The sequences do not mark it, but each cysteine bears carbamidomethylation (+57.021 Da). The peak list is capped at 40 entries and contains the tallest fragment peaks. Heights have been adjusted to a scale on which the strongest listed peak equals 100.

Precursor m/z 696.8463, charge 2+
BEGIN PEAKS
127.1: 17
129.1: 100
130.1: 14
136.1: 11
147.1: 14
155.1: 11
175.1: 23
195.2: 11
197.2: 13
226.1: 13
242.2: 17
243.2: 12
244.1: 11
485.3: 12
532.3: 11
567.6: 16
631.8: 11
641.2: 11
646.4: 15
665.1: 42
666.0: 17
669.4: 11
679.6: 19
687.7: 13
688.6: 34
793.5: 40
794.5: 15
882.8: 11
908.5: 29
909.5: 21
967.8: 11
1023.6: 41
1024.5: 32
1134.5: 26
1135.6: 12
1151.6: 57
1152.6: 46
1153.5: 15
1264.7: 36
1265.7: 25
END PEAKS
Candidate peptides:
* KLQDDFNQTQR, probability 0.99
Elemental formula: C58H93N19O21 | Calculated monoisotopic mass: 1391.6793 Da | Precursor error: -0.9 ppm | Matched intensity: 53% | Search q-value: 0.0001 | From protein: Uncharacterized protein (A0A913WWD4) | Organism: Exaiptasia diaphana | Order taken from the database: Q8-Q10
Fragment assignments: 175.1 [y1] | 532.3 [y4] | 646.4 [y5] | 793.5 [y6] | 908.5 [y7] | 1023.6 [y8] | 1151.6 [y9] | 1264.7 [y10] | 242.2 [b2] | 485.3 [b4] | 1134.5 [y9-NH3] | 567.6 [y9-H2O++] | 794.5 [y6 isotope] | 909.5 [y7 isotope] | 1024.5 [y8 isotope] | 1135.6 [y9-NH3 isotope] | 1152.6 [y9 isotope] | 1265.7 [y10 isotope]

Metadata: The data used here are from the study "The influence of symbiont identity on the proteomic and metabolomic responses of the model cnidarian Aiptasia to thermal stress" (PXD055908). The sample comes from Exaiptasia diaphana. Sample details: material: host tissue fraction (symbionts removed). The protein sample was treated with trypsin for digestion. The instrument was Orbitrap Fusion Lumos, and the fragmentation method was HCD. Fragment masses are of low resolution, good to about 0.5 m/z.